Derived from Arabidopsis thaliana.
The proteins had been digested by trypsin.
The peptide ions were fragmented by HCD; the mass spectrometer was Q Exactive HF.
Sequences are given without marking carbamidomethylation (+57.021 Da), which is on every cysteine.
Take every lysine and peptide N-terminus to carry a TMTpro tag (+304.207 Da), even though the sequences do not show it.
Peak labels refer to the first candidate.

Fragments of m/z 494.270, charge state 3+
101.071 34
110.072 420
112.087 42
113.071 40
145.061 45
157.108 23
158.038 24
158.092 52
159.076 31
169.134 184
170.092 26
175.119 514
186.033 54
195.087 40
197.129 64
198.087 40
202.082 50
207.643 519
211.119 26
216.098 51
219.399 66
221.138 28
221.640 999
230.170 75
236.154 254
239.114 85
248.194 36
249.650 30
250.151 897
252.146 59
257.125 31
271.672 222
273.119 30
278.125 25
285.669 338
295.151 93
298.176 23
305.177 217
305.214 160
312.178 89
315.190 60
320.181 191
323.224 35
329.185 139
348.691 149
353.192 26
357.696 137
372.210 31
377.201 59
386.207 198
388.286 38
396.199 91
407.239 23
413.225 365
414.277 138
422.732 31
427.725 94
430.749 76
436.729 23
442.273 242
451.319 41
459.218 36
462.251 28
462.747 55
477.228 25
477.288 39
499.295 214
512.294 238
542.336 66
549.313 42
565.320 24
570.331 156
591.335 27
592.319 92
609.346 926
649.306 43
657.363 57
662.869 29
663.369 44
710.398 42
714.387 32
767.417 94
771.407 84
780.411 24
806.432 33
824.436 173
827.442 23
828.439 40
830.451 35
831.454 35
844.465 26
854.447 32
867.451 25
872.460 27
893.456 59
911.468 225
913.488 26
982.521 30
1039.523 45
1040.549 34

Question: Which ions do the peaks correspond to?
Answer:
175.119,y1
312.178,y2
413.225,y3
512.294,y4
609.346,y5
305.177,y5(2+)
710.398,y6
767.417,y7
824.436,y8
911.468,y9
1039.523,y11
442.273,b1
221.640,b1(2+)
499.295,b2
250.151,b2(2+)
570.331,b3
285.669,b3(2+)
657.363,b4
329.185,b4(2+)
714.387,b5
357.696,b5(2+)
771.407,b6
386.207,b6(2+)
872.460,b7
436.729,b7(2+)
157.108,y1-H2O
158.092,y1-NH3
295.151,y2-NH3
396.199,y3-NH3
591.335,y5-H2O
592.319,y5-NH3
806.432,y8-H2O
893.456,y9-H2O
320.181,b4-H2O(2+)
348.691,b5-H2O(2+)
377.201,b6-H2O(2+)
854.447,b7-H2O
427.725,b7-H2O(2+)
414.277,a1
542.336,a3
844.465,a7
145.061,internal-SG
159.076,internal-AS
169.134,internal-PV-CO
197.129,internal-PV
198.087,internal-GAS-H2O
202.082,internal-SGG
211.119,internal-TH-CO
216.098,internal-GAS
239.114,internal-TH
273.119,internal-GASG
298.176,internal-TPV
110.072,Imm-H
112.087,Imm-R-NH3
305.214,cleaved tag

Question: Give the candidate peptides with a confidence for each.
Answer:
- HGASGGTPVTHR (prob. 0.99)

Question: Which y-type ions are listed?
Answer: y1, y2, y3, y4, y5, y6, y7, y8, y9 and y11.

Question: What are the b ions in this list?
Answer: b1, b2, b3, b4, b5, b6 and b7.

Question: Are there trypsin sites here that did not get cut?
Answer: Zero.

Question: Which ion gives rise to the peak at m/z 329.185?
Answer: The signal at m/z 329.185 corresponds to b4(2+), namely the first 4 residues (HGAS), charge 2+.